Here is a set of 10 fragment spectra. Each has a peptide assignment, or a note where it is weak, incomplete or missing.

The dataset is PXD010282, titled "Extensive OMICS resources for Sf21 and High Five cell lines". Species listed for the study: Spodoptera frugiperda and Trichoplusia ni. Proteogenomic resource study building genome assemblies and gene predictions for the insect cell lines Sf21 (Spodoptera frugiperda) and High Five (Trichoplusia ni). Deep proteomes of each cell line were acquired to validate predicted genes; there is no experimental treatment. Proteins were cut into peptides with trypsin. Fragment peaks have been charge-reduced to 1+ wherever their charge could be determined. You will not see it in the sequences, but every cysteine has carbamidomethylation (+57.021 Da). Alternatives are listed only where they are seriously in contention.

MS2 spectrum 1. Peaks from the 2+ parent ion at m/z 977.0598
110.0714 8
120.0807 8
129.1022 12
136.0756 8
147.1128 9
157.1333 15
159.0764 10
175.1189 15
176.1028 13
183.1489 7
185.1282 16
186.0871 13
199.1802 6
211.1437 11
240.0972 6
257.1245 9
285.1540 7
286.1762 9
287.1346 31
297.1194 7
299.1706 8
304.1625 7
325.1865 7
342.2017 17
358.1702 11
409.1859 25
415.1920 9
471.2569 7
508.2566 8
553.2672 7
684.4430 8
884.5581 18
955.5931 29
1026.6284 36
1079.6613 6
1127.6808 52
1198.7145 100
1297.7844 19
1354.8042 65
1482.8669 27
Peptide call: no reliable match

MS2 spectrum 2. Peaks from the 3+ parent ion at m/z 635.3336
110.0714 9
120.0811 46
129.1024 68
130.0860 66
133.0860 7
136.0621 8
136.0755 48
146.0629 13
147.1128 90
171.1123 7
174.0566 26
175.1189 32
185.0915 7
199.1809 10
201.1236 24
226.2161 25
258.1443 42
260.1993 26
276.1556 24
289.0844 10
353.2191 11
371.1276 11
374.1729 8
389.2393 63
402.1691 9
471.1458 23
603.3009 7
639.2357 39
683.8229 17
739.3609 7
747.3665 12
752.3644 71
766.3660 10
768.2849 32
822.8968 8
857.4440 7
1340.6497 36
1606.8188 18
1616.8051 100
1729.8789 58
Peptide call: no peptide assigned

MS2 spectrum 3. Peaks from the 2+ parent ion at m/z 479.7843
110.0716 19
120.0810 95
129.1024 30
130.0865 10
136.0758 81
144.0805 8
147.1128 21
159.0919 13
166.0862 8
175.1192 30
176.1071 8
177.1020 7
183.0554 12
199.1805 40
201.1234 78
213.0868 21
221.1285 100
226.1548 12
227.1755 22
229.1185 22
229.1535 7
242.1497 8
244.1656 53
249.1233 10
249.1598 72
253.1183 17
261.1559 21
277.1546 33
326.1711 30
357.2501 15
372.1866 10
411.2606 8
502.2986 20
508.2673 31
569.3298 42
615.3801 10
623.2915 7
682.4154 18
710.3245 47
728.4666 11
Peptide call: LYLPDLPK - 90%
Modified residues: none | Formula: C47H75N9O12 | Precursor error: +0.6 ppm | Cleavages seen: 5 of 7 | Source protein: Acyl-coenzyme A oxidase (LOC118266995, A0A9R0D186)
Annotation:
136.0758 → immonium Y
249.1598 → a2
244.1656 → y2
569.3298 → y5
277.1546 → b2
326.1711 → int. LPD
129.1024 → y1-H2O
147.1128 → y1
682.4154 → y6
357.2501 → y3
226.1548 → y2-H2O
130.0865 → y1-NH3

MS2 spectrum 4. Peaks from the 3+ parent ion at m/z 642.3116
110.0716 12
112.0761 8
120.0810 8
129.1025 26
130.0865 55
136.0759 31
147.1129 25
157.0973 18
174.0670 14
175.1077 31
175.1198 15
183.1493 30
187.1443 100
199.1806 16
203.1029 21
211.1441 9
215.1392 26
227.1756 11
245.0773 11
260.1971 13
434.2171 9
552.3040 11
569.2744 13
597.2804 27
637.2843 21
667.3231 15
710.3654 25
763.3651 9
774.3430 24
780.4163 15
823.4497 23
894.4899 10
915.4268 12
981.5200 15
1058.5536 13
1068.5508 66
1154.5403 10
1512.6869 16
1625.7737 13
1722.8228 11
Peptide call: IASSQHYDEAGLTEIYK - 80%
Annotation:
130.0865 → y1-NH3
136.0759 → immonium Y
129.1025 → y1-H2O
147.1129 → y1
823.4497 → y7
110.0716 → immonium H
552.3040 → y4
1722.8228 → y15-H2O
894.4899 → y8

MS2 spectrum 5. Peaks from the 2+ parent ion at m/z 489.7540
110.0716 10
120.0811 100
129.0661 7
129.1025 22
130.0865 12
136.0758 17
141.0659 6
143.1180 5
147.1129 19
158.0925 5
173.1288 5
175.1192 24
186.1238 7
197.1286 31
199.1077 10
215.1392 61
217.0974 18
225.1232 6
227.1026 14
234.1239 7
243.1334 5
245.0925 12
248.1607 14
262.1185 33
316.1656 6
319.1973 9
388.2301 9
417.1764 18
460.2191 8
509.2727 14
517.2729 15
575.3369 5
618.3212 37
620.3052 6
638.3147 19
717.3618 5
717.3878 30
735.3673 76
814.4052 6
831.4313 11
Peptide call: FNVTENVR - 98%
Modified residues: none | Formula: C42H67N13O14 | Precursor error: +0.4 ppm | Cleavages seen: 6 of 7
Annotation:
120.0811 → immonium F
618.3212 → y5
262.1185 → b2
717.3878 → y6
175.1192 → y1
517.2729 → y4
245.0925 → b2-NH3
831.4313 → y7
388.2301 → y3
234.1239 → a2
814.4052 → y7-NH3
158.0925 → y1-NH3

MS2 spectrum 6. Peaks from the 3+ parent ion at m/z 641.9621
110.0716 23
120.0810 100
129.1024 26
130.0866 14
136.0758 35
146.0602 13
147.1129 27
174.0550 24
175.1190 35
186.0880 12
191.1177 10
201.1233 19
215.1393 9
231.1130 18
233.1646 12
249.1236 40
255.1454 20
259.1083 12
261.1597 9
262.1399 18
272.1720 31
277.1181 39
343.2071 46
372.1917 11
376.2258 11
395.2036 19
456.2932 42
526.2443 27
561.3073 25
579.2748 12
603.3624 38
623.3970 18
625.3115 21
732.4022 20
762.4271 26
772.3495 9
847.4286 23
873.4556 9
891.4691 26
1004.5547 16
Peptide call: no reliable match

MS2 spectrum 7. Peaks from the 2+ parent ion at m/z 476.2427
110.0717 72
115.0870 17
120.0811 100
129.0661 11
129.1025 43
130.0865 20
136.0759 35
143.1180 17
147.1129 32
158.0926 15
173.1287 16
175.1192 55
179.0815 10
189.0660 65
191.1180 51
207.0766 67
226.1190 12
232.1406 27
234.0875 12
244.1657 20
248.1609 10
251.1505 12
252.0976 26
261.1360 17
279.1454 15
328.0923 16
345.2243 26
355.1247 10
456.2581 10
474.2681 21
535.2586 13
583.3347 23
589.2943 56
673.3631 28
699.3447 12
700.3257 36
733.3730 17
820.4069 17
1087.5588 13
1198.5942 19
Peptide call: AFEENLTK - 65%
Annotation:
120.0811 → immonium F
191.1180 → a2
129.1025 → y1-H2O
147.1129 → y1
130.0865 → y1-NH3
733.3730 → y6
248.1609 → y2

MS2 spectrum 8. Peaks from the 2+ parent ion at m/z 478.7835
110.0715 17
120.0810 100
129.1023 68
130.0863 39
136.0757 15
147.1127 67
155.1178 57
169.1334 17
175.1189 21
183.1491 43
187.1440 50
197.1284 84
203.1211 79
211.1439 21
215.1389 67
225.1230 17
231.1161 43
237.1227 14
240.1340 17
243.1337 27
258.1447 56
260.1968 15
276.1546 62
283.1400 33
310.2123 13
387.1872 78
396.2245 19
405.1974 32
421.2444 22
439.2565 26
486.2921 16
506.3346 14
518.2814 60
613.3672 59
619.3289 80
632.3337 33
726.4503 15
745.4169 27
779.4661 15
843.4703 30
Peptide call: unidentified

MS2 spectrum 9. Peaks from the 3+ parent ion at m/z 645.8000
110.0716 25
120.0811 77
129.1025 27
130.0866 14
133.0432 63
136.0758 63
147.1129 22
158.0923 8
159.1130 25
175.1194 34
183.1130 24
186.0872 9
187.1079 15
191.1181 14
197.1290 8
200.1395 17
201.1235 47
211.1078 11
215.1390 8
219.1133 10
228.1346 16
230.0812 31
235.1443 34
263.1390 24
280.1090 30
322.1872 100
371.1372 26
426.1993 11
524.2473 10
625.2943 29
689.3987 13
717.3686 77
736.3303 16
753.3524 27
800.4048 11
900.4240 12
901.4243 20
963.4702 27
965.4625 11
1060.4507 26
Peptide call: no peptide assigned

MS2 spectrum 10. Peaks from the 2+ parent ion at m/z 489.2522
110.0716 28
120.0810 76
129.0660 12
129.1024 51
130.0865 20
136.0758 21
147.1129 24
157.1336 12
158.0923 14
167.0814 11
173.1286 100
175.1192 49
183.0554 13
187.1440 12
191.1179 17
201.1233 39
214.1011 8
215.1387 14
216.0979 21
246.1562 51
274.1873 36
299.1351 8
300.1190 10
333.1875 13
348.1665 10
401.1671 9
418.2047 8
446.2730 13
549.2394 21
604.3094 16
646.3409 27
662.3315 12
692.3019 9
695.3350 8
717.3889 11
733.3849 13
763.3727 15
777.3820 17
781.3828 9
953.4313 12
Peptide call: TVMPSDTVK - 65%
Annotation:
173.1286 → a2
129.1024 → y1-H2O
201.1233 → b2
646.3409 → y6
147.1129 → y1
130.0865 → y1-NH3
777.3820 → y7
300.1190 → int. PSD
401.1671 → int. PSDT